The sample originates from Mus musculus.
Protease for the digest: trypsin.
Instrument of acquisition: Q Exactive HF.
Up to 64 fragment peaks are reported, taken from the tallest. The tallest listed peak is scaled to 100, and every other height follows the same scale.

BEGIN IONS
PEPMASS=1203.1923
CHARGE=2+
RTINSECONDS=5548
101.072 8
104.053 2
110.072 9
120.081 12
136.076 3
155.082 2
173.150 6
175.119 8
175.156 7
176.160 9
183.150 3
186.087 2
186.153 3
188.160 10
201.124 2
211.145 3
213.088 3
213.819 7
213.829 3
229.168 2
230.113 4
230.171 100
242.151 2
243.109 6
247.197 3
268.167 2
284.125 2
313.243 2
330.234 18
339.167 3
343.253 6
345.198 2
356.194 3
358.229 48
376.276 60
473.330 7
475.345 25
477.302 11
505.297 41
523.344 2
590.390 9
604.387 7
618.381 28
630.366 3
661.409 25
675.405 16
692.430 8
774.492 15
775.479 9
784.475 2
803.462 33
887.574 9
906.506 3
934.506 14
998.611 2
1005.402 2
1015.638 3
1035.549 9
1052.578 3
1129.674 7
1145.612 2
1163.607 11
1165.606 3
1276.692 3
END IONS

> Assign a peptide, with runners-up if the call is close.
(tmt)-QFLGQMTQLNQLLGEVK(tmt)
ID confidence: confident, 99%
Could also be: none close

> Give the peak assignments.
230.17: tag ion; 376.28: y1; 358.23: b1; 505.30: b2; 803.46: b5; 618.38: b3; 661.41: y4; 475.35: y2; 330.23: a1; 675.41: b4; 774.49: y5; 934.51: b6; 120.08: imm(F); 1163.61: b8; 477.30: a2; 887.57: y6; 1035.55: b7; 590.39: a3; 101.07: imm(Q); 604.39: y3; 1129.67: y8; 243.11: internal-NQ; 230.11: internal-TQ; 356.19: internal-QLN; 1015.64: y7; 906.51: a6; 1276.69: b9; 242.15: internal-QL; 186.09: internal-GQ; 998.61: y7-17; 104.05: imm(M)

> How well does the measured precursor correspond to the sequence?
The error is +6.1 ppm relative to the theoretical m/z of 1203.1850.

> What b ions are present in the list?
b1, b2, b3, b4, b5, b6, b7, b8 and b9.

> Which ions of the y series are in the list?
y1, y2, y3, y4, y5, y6, y7 and y8.

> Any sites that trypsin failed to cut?
None.